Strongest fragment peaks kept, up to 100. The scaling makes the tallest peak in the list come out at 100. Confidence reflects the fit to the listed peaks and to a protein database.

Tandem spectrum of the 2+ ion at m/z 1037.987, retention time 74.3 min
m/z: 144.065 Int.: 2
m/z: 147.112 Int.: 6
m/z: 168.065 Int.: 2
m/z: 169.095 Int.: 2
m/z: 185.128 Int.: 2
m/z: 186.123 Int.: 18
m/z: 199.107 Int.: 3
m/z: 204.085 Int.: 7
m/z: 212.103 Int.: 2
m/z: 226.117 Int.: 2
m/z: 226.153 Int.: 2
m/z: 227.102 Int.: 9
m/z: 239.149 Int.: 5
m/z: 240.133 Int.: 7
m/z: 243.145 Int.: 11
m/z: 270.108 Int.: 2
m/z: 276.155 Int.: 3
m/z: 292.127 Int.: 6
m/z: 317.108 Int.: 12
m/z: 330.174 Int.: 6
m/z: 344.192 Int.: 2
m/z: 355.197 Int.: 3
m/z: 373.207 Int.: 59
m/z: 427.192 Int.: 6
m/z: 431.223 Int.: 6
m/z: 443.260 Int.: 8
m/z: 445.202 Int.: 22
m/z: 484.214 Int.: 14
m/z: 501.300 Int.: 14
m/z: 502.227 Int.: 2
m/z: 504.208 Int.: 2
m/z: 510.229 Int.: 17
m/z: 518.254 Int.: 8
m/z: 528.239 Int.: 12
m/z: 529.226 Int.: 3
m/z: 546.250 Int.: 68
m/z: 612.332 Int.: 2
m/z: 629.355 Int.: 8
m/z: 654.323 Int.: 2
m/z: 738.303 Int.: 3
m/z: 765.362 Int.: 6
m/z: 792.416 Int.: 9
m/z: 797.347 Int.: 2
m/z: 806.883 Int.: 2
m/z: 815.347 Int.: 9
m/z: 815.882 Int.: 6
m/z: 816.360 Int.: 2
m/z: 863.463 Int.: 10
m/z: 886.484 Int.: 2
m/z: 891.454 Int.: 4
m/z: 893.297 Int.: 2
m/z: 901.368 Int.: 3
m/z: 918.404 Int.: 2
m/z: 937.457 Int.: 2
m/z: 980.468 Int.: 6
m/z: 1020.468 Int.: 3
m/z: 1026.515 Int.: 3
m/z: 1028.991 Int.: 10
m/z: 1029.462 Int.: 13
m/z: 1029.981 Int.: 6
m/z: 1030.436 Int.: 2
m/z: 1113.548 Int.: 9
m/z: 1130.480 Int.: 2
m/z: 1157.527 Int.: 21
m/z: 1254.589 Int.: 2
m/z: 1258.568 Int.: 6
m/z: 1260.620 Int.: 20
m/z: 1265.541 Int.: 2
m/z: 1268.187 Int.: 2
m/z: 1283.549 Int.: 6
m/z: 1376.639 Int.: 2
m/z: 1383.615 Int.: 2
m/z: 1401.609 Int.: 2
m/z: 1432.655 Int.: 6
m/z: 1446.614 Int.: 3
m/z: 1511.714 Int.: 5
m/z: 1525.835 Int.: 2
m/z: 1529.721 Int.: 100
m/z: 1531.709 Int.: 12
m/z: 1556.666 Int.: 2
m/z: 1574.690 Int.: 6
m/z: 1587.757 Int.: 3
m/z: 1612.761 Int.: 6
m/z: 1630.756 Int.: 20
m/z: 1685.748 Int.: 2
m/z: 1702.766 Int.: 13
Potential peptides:
#1 DSGGKTPGDFSYAYQKPEK 99%
Modified residues: none
Chemical formula: C92H135N23O32
Monoisotopic mass: 2073.9643 Da
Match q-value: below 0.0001
Order not fixed by the main ion series: S2-G4, G8-D9
Matched peaks: 147.112: y1 | 186.123: internal GK | 199.107: internal TP | 226.153: internal KP | 227.102: internal PE | 243.145: internal GGK | 270.108: internal PGD | 276.155: y2 | 292.127: internal YQ | 317.108: b4 | 330.174: internal SGGK | 344.192: internal GGKT | 355.197: y3-H2O | 373.207: y3 | 427.192: b5-H2O | 445.202: b5 | 501.300: y4 | 504.208: internal PGDFS | 518.254: a6 | 528.239: b6-H2O | 529.226: b6-NH3 | 546.250: b6 | 612.332: y5-NH3 | 629.355: y5 | 765.362: y13++ | 792.416: y6 | 797.347: b9-H2O | 806.883: y14-H2O++ | 815.347: b9 | 815.882: y14++ | 863.463: y7 | 980.468: y18++ | 1026.515: y8 | 1028.991: precursor-H2O++ | 1029.462: precursor-NH3++ | 1113.548: y9 | 1260.620: y10 | 1265.541: b13-H2O | 1283.549: b13 | 1432.655: y12 | 1446.614: b14 | 1511.714: y13-H2O | 1529.721: y13 | 1556.666: b15-H2O | 1574.690: b15 | 1612.761: y14-H2O | 1630.756: y14 | 1685.748: b16-NH3 | 1702.766: b16

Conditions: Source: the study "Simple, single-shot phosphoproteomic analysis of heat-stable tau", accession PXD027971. The study covers Macaca mulatta and Rattus norvegicus. Sample details: material: dorsolateral prefrontal cortex; time: 25.3 years of age; age group: aged; extract: heat-stable fraction, total lysate (unenriched). Digestion: trypsin. The data come from Q Exactive.